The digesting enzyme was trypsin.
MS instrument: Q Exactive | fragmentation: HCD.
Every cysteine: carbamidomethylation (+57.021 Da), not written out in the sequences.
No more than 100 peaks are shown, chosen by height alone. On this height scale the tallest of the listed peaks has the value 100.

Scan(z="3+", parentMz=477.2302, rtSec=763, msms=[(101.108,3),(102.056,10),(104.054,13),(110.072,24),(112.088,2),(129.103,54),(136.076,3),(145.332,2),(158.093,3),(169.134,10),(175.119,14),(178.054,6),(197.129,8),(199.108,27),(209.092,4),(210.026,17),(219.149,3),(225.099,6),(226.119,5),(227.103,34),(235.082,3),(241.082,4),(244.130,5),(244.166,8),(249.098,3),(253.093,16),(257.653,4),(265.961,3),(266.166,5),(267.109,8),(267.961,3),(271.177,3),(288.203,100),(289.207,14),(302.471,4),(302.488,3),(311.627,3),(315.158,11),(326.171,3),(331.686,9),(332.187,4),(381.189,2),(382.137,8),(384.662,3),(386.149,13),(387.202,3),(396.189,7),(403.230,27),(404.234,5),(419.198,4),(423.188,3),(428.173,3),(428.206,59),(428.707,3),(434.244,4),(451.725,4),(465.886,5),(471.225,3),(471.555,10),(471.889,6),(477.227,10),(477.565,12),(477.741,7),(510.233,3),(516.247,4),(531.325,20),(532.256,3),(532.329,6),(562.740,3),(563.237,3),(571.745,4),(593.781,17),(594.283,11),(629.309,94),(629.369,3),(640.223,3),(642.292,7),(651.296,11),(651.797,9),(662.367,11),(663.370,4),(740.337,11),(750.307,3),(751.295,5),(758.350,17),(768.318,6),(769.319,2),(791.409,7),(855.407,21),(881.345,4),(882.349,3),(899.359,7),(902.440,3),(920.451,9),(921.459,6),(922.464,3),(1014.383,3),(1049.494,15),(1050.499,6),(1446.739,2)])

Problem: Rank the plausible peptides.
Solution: KN(deam)HEEEMKDLR
Certainty: 99%

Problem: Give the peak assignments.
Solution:
101.108 a1
102.056 imm(E)
104.054 imm(M)
110.072 imm(H)
112.088 imm(R-NH3)
158.093 y1-NH3
175.119 y1
225.099 internal-N(deam)H-CO
226.119 b2-H2O
227.103 b2-NH3
244.130 b2
249.098 internal-HE-H2O
253.093 internal-N(deam)H
257.653 y4-NH3^2+
266.166 y4^2+
267.109 internal-HE
271.177 y2-NH3
288.203 y2
289.207 y2 iso1
311.627 b5-NH3^2+
331.686 y5^2+
332.187 y5^2+ iso1
381.189 b3
382.137 internal-N(deam)HE
384.662 b6^2+
387.202 y6-H2O^2+
396.189 y9^3+
403.230 y3
404.234 y3 iso1
451.725 y7-H2O^2+
471.225 prec-H2O^3+
471.555 prec-NH3^3+
471.889 prec-NH3^3+ iso1
477.227 prec^3+
477.565 prec^3+ iso1
510.233 b4
516.247 y8-H2O^2+
531.325 y4
532.329 y4 iso1
562.740 b9-H2O^2+
563.237 b9-H2O^2+ iso1
571.745 b9^2+
593.781 y9^2+
594.283 y9^2+ iso1
642.292 y10-H2O^2+
651.296 y10^2+
651.797 y10^2+ iso1
662.367 y5
663.370 y5 iso1
750.307 b6-H2O
751.295 b6-NH3
768.318 b6
769.319 b6 iso1
791.409 y6
881.345 b7-H2O
882.349 b7-H2O iso1
899.359 b7
902.440 y7-H2O
920.451 y7
921.459 y7 iso1
922.464 y7 iso2
1049.494 y8
1050.499 y8 iso1